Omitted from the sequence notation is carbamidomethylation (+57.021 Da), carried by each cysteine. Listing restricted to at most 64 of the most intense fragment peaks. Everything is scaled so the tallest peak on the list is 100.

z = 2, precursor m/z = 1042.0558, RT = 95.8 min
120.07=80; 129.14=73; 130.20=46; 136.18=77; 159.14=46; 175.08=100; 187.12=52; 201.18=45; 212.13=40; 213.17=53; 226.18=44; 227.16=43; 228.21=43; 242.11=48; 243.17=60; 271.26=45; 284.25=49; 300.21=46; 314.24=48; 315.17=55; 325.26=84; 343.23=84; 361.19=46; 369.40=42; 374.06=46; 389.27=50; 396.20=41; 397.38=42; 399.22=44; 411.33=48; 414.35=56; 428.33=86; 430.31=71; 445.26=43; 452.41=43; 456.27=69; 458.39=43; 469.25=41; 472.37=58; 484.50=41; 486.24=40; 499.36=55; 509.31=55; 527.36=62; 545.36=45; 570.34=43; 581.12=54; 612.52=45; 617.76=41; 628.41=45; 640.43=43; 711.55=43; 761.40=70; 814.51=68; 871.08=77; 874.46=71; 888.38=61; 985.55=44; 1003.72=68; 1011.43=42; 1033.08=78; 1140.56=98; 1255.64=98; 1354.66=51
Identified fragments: y1 175.08, y7 761.40, y8 874.46, y10 1140.56, y11 1255.64, y11++ 628.41, y12 1354.66, y15++ 814.51, y16++ 871.08, b4 343.23, b5 456.27, b6 527.36, b6-H2O 509.31, y19++ or y9-H2O 985.55, precursor-H2O++ 1033.08
Top candidate: LGTALAMAVDHEIGMVSLVR
Posterior probability: 0.99
Modified residues: none | Elemental formula: C90H155N25O27S2 | Mass error: +0.2 ppm | Matched intensity: 30% | Backbone bonds with an ion: 9 of 19 | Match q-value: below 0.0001

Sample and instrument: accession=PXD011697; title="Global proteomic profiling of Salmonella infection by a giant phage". Sample organism: Salmonella phage SPN3US. The sample: material: cells; medium: M9CA medium with glucose. The proteins were cleaved with trypsin. Instrument: Orbitrap Fusion Lumos. Low-resolution MS/MS; allow 0.5 m/z on fragment masses.